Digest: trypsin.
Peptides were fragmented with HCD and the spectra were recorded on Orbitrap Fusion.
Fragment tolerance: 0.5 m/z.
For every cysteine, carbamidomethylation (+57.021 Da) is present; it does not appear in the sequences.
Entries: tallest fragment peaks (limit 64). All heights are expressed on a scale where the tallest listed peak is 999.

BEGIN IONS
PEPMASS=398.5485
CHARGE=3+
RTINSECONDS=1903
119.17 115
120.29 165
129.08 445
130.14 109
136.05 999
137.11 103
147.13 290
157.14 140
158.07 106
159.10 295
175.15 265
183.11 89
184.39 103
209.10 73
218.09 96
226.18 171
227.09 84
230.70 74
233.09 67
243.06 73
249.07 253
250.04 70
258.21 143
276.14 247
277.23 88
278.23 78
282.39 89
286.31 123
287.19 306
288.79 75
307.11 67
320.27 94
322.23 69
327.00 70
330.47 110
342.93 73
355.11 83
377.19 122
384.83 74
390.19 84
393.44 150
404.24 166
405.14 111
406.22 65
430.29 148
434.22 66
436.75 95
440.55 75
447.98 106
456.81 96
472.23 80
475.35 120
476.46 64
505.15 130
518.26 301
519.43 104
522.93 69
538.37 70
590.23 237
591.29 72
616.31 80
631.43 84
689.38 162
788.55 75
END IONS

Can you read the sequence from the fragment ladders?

Precursor m/z 398.5485, charge 3+, neutral mass 1192.624 Da.

y ladder (C-terminus first), start = water + proton (19.018):
y1 147.13: +128.11 = K/Q
y2 218.09: +70.96 = A
y3 404.24: +186.15 = W
y4 475.35: +71.11 = A
y5 590.23: +114.88 = D
y6 689.38: +99.15 = V
y7 788.55: +99.17 = V
Subtract the last y ion from the whole peptide (MH+): 405.08 = residues not identified by this step

What the steps support is {405.08}VVDAWA(K/Q); they leave the rest open.

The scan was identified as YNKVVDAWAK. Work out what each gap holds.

405.08 = YNK (calculated 405.201)
Total: 1192.624 Da calculated, 1192.624 Da from the precursor.

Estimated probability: 99%
Annotation: 147.13 -> y1, 218.09 -> y2, 404.24 -> y3, 475.35 -> y4, 590.23 -> y5, 689.38 -> y6, 788.55 -> y7, 406.22 -> b3, 129.08 -> y1-H2O, 136.05 -> imm Y, 159.10 -> imm W, 591.29 -> y5 13C